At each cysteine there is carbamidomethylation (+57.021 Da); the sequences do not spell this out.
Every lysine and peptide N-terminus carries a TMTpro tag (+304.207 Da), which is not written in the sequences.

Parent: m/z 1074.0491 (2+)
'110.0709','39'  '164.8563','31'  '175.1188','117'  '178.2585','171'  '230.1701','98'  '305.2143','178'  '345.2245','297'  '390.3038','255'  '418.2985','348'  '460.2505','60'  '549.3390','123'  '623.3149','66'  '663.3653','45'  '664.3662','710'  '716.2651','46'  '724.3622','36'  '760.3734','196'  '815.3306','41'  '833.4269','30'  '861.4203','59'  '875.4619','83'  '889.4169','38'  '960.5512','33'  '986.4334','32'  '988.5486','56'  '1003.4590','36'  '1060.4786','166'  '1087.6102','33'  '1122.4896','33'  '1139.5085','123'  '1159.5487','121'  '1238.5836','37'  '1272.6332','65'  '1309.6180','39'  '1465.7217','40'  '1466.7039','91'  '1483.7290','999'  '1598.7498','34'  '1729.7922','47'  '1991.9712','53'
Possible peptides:
1) IMDPNIVGNEHYDVAR (confident, 99%)
Precursor error: +1.6 ppm
Bonds covered: 13 of 15
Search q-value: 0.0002
Protein match: ATP synthase F(1) complex catalytic subunit beta, mitochondrial (Atp5f1b, P56480)
Protein's organism: Mus musculus
Assigned peaks:
110.0709,immonium H
175.1188,y1
305.2143,tag ion
345.2245,y3
390.3038,a1
418.2985,b1
460.2505,y4
549.3390,b2
623.3149,y5
664.3662,b3
760.3734,y6
875.4619,b5
889.4169,y7
960.5512,a6
986.4334,y8-NH3
988.5486,b6
1003.4590,y8
1060.4786,y9
1087.6102,b7
1159.5487,y10
1272.6332,y11
1465.7217,y13-H2O
1466.7039,y13-NH3
1483.7290,y13
1598.7498,y14
1729.7922,y15

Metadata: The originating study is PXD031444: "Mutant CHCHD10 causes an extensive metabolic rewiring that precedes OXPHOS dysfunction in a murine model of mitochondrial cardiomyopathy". Sample source (organism): Mus musculus. Sample conditions: material: heart. Digestion of the proteins employed trypsin. MS2 spectra: HCD, acquired on Orbitrap Fusion Lumos.